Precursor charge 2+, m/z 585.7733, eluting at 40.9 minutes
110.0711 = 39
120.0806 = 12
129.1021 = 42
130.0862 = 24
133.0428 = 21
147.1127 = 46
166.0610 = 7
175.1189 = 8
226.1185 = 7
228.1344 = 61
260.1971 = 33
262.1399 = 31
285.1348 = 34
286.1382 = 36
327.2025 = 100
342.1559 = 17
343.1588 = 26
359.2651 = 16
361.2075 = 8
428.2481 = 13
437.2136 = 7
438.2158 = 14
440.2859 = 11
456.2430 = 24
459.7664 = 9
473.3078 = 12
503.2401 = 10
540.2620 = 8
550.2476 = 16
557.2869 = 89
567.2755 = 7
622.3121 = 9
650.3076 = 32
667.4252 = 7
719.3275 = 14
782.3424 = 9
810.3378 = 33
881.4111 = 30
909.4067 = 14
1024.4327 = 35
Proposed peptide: RVC(cam)SFC(cam)VDK [confident, 99%]
Calculated monoisotopic mass: 1169.5321 Da; Matched intensity: 37%; Bond coverage: 5 of 8; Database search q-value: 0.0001; Source protein: Small ribosomal subunit protein bS18 (rpsR, A0A857DKI2); Residues: 17-25; Protein's organism: Dehalobacter restrictus; Measured neutral mass: 1169.532 Da; Order not fixed by the main ion series: R1-S4
Peaks accounted for: imm(F) at 120.0806; y1-H2O at 129.1021; y1-NH3 at 130.0862; imm(C(cam)) at 133.0428; y1 at 147.1127; y2 at 262.1399; y3 at 361.2075; b4 at 503.2401; a5 at 622.3121; b5 at 650.3076; a6 at 782.3424; b6 at 810.3378; a7 at 881.4111; b7 at 909.4067; b8 at 1024.4327

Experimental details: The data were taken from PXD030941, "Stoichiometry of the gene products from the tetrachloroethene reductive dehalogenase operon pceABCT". Species: Dehalobacter restrictus. Protease used: trypsin. Instrument: Orbitrap Exploris 480, HCD.